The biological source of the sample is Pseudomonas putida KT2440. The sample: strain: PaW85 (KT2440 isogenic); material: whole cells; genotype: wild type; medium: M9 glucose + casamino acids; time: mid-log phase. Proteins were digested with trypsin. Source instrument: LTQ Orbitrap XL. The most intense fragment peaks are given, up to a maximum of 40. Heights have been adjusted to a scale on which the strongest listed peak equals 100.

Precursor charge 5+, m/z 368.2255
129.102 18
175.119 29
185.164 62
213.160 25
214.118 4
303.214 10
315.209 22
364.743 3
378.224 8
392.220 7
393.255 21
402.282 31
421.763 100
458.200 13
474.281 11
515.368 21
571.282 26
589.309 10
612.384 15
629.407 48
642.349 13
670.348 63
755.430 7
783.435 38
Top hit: VLADDRLVIGGVNLVKR
Match probability: 98%
PTMs: none; Molecular formula: C81H145N25O23; Calculated monoisotopic mass: 1836.0945 Da; Bond coverage: 11 of 16; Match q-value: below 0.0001; From protein: Large ribosomal subunit protein uL24 (rplX, Q88QM4); Location: 27-43; Protein's organism: Pseudomonas putida; Observed mass: 1836.091 Da
Fragment annotation: 175.119 (y1), 303.214 (y2), 402.282 (y3), 515.368 (y4), 629.407 (y5), 315.209 (y5++), 364.743 (y6++), 393.255 (y7++), 421.763 (y8++), 213.160 (b2), 670.348 (b6), 783.435 (b7), 392.220 (b7++), 612.384 (y5-NH3), 185.164 (a2), 214.118 (internal VN), 458.200 (internal ADDR)